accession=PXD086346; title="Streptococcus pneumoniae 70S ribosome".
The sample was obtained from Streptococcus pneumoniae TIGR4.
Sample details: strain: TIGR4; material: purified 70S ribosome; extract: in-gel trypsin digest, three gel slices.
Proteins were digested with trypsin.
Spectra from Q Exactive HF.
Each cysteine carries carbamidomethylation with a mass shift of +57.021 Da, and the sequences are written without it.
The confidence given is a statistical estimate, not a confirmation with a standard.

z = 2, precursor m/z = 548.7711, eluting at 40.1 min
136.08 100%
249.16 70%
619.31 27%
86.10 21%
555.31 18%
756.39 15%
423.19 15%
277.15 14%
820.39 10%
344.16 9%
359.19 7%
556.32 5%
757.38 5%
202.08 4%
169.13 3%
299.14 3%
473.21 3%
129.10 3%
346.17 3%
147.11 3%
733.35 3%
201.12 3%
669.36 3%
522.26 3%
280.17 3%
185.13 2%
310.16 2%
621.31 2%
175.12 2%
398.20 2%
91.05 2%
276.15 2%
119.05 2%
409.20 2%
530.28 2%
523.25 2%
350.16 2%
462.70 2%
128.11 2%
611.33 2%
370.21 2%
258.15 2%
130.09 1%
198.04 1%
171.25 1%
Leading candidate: YLSNPVM(ox)EK (confident)
Theoretical neutral mass: 1095.5270 Da | Bonds covered: 7 of 8 | Source protein: DEAD-box ATP-dependent RNA helicase CshB (cshB, A0A0H2UPE7) | Organism: Streptococcus pneumoniae | Neutral mass: 1095.528 Da
Annotated peaks:
immonium L/I	86.10
y1-H2O	129.10
y1-NH3	130.09
immonium Y	136.08
y1	147.11
int(LS)	201.12
int(SN)	202.08
a2	249.16
y2-H2O	258.15
y2	276.15
b2	277.15
int(SNP)	299.14
y5++	310.16
int(PVM(ox))	344.16
b3-H2O	346.17
y3-CH4SO	359.19
int(SNPV)	398.20
y3	423.19
y4	522.26
y5-CH4SO	555.31
y5	619.31
y6-CH4SO	669.36
y6	733.35
y7-CH4SO	756.39
y7	820.39